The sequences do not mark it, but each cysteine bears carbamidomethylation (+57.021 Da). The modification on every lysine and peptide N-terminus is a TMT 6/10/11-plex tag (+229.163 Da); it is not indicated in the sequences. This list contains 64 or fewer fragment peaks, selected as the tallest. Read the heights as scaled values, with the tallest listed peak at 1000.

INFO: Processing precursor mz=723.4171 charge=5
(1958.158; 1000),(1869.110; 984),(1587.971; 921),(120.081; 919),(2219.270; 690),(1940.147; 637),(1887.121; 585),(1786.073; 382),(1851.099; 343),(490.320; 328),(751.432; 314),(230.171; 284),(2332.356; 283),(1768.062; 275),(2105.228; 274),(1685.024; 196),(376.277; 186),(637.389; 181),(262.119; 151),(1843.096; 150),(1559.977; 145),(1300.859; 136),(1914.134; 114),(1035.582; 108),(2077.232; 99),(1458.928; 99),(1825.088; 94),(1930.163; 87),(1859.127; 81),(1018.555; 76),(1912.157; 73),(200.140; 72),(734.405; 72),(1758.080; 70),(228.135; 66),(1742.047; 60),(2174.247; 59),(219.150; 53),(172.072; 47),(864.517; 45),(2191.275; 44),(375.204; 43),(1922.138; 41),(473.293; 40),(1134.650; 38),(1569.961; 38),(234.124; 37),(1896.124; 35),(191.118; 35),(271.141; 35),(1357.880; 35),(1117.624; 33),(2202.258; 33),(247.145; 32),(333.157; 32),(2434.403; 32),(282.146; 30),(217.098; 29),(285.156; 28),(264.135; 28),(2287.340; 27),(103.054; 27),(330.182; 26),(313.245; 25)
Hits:
#1 KQKVEGTEPTTAFNLFVGNLNFNK - 0.99
Mods: only the fixed ones
Chemical formula: C154[13C]16H270N36[15N]4O45
Monoisotopic mass: 3612.0487 Da
Mass error: +0.1 ppm
Protein match: Nucleolin (NCL, P19338)
Position in protein: 295-318
Organism: Homo sapiens
Residues the ladder does not order: K1-E5, G18-N19
What each peak is: F immonium at 120.081, internal GN at 172.072, internal NL-CO at 200.140, internal FV-CO at 219.150, internal NL at 228.135, intact tag at 230.171, internal FN-CO at 234.124, internal FV at 247.145, internal FN at 262.119, internal VGN at 271.141, internal GNL at 285.156, internal AFN at 333.157, internal FNL at 375.204, y1 at 376.277, y2-NH3 at 473.293, y2 at 490.320, y3 at 637.389, y4-NH3 at 734.405, y4 at 751.432, y5 at 864.517, y7-NH3 at 1018.555, y7 at 1035.582, y8-NH3 at 1117.624, y8 at 1134.650, b5 at 1300.859, b6 at 1357.880, b7 at 1458.928, a8 at 1559.977, b8-H2O at 1569.961, b8 at 1587.971, b9 at 1685.024, a10 at 1758.080, b10-H2O at 1768.062, b10 at 1786.073, a11 at 1859.127, b11-H2O at 1869.110, b11 at 1887.121, a12 at 1930.163, b12-H2O at 1940.147, b12 at 1958.158, a13 at 2077.232, b13 at 2105.228, a14 at 2191.275, b14-NH3 at 2202.258, b14 at 2219.270, b15 at 2332.356

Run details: Sample organism: Homo sapiens. The sample: strain: iPSC line with NKX2-1 GFP and SFTPC tdTomato reporters; material: iPSC-derived alveolar epithelial type 2 cells; genotype: doxycycline-inducible KRAS G12D in AAVS1; extract: whole proteome; tmt mix: doxycycline vs vehicle. Peptides were generated by digestion with trypsin. What were the spectra measured on? Q Exactive HF-X. The peak lists were processed by MaxQuant, which moves fragments of known charge to their 1+ m/z.